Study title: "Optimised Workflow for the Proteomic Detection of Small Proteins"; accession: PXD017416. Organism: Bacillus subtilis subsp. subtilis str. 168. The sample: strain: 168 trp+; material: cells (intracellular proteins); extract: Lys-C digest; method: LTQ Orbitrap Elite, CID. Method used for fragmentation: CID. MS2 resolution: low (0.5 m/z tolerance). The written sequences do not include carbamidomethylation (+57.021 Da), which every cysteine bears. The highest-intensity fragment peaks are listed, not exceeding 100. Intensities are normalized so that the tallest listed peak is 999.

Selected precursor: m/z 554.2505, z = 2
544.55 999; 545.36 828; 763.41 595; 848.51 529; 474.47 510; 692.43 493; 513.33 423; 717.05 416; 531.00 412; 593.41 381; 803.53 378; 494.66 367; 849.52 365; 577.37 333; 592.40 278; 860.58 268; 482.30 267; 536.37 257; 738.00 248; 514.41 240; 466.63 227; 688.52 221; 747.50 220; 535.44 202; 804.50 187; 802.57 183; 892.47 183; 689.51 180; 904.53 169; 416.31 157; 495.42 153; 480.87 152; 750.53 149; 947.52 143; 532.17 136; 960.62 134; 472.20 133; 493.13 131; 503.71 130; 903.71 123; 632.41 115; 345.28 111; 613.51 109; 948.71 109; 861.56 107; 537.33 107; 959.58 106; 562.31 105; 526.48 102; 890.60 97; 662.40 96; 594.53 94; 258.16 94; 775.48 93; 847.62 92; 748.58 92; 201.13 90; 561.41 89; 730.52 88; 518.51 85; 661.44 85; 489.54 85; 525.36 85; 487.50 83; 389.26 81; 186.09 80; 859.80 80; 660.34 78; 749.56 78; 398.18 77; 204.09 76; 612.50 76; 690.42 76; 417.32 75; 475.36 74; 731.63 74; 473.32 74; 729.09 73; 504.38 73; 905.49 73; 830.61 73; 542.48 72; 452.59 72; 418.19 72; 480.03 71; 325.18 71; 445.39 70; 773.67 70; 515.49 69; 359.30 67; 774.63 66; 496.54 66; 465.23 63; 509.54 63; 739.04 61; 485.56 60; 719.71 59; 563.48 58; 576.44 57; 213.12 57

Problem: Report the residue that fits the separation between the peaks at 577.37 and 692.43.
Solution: The difference is 115.06, which corresponds to aspartate (D), residue mass 115.03.

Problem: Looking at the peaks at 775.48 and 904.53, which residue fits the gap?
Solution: The gap is 129.05, which matches glutamate (E), residue mass 129.04.

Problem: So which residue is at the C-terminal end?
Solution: K, that is, lysine.

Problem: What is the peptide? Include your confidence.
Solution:
1. GSAEADPFEGK [0.99]

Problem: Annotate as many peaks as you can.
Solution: {"186.09": "y2-H2O", "204.09": "y2", "345.28": "b4", "398.18": "b5-H2O", "416.31": "b5", "482.30": "y9^2", "513.33": "b6-H2O", "577.37": "y5", "692.43": "y6", "763.41": "y7", "775.48": "b8", "892.47": "y8", "904.53": "b9", "905.49": "b9 isotope"}

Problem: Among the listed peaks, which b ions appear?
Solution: b4, b5, b8 and b9.

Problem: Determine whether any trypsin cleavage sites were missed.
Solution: No, none.

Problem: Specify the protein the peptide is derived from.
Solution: Transcription elongation factor GreA (greA, P80240), residues 110 to 120.

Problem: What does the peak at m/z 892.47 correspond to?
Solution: The peak at m/z 892.47 belongs to y8, i.e. the last 8 residues (EADPFEGK), charge 1+.